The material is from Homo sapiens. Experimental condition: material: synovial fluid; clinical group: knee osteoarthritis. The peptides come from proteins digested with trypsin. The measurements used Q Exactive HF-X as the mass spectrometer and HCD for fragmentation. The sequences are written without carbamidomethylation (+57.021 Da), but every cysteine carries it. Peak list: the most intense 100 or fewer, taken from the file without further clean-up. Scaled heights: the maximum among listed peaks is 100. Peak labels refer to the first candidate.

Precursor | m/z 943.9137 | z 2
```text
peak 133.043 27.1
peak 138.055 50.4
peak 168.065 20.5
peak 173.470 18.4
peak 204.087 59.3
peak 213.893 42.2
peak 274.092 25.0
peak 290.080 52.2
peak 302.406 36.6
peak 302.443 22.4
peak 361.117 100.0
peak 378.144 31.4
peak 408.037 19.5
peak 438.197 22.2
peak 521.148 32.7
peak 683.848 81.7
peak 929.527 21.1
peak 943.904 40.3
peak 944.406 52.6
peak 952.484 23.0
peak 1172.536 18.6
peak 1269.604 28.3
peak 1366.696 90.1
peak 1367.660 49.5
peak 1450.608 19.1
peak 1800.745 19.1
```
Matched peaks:
- y(10), 952.484
- y(13), 1269.604
- y(14)++, 683.848
- b(2), 290.080
- b(3), 361.117
- b(4), 521.148
- a(1), 133.043
- precursor++, 943.904
- precursor++ iso1, 944.406
Putative IDs:
1. CEACPPGYSGPTHQGVGL - strong, 90%
Mods: only the fixed ones; Molecular formula: C79H119N23O27S2; Mass error: +2.2 ppm; Share of listed intensity explained: 44%; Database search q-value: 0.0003; Protein: Cartilage oligomeric matrix protein (COMP, P49747); Residues: 151-168; Protein's organism: Homo sapiens; Neutral mass: 1885.813 Da; Order not fixed by the main ion series: C1-E2, P6-Y8, S9-L18